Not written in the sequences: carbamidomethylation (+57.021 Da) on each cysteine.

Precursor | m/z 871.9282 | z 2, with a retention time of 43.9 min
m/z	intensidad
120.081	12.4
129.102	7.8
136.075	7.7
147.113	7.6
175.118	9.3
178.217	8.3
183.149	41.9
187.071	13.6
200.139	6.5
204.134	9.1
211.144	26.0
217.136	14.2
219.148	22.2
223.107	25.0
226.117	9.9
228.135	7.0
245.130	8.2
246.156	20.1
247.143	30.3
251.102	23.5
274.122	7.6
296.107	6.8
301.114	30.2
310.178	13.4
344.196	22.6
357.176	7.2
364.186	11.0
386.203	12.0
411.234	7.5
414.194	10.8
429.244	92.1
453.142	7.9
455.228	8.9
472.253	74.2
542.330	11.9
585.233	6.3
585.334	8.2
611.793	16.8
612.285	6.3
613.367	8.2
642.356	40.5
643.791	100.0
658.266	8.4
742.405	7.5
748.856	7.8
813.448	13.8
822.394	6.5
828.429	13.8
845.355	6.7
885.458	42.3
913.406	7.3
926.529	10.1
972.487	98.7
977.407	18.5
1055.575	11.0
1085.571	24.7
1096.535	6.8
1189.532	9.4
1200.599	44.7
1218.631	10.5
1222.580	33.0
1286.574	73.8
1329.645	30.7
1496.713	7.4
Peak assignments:
immonium F	120.081
y1-H2O	129.102
immonium Y	136.075
y1	147.113
a2	219.148
b2	247.143
y2	310.178
b3	344.196
y4	585.233
y11-CH4SO²⁺	611.793
y11-CH4SO²⁺ iso1	612.285
y11²⁺	643.791
y13²⁺	748.856
y6	845.355
y10	1189.532
y11-CH4SO	1222.580
y11	1286.574
y13	1496.713
Proposed peptides:
1. FVPLPGSTVM(+15.99)LCDYK - 99%
Mods: oxidation on M10 | Molecular formula: C79H123N17O23S2 | Explained intensity: 30% | Bonds covered: 8 of 14 | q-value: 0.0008 | Precursor neutral mass: 1741.842 Da | Cleavage: one end was not made by the enzyme | Residues the ladder does not order: F1-V2, G6-V9, M10-L11, C12-D13

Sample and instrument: Recorded for this sample: run type: standard; material: synthetic tryptic peptide pool. Mass spectrometer Orbitrap Fusion ETD, fragmentation HCD. Origin: chemical peptide synthesis.